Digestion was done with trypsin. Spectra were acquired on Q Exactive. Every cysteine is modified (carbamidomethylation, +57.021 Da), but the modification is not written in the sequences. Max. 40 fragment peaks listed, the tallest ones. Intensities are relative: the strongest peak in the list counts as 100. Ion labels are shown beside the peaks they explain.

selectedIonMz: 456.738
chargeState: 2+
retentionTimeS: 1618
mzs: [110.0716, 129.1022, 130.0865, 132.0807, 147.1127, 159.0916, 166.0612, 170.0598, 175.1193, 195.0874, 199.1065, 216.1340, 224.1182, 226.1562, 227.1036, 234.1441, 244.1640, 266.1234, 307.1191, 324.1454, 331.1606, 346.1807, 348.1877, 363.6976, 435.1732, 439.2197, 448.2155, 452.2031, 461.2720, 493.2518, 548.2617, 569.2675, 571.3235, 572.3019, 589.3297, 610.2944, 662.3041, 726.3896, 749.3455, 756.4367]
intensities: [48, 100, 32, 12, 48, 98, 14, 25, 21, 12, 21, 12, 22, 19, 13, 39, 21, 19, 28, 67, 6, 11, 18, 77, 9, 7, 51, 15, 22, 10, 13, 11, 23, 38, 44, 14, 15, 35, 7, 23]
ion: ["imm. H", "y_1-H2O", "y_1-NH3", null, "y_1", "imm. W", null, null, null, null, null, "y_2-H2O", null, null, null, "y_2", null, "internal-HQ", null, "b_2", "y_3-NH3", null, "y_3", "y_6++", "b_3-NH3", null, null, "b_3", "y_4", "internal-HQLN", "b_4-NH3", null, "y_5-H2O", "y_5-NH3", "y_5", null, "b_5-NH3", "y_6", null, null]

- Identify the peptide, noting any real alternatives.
    WHQLNSK	high, 99%

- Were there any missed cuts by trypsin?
  No, none.